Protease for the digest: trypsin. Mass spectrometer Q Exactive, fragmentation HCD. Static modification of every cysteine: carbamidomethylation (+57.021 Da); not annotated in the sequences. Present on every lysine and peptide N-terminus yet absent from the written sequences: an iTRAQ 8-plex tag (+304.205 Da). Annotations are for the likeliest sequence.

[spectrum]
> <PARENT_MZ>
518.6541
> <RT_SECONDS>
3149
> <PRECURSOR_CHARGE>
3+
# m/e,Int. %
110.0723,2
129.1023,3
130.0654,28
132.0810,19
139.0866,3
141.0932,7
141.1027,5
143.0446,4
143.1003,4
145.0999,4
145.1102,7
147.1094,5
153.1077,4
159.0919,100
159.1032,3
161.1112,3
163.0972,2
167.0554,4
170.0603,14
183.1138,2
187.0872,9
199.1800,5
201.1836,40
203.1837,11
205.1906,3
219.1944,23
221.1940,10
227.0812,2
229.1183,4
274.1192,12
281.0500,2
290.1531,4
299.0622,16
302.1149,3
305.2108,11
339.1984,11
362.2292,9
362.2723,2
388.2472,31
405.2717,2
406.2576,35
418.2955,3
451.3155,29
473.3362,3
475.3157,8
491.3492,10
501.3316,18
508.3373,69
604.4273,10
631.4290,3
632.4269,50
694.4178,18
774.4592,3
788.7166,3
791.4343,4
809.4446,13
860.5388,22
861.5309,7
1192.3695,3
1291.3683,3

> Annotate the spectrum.
451.3155 y_1, 508.3373 y_2, 694.4178 y_3, 809.4446 y_4, 406.2576 b_1, 632.4269 b_3, 860.5388 b_5, 339.1984 y_3-NH3²⁺, 791.4343 y_4-H2O, 501.3316 b_2-H2O, 491.3492 a_2, 604.4273 a_3, 229.1183 int(ID), 274.1192 int(DW-CO), 302.1149 int(DW), 159.0919 imm W, 305.2108 cleaved tag

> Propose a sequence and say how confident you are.
TIIIDWGK
Match confidence: 99%

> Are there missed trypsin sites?
None were missed.

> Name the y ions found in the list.
y1, y2, y3 and y4.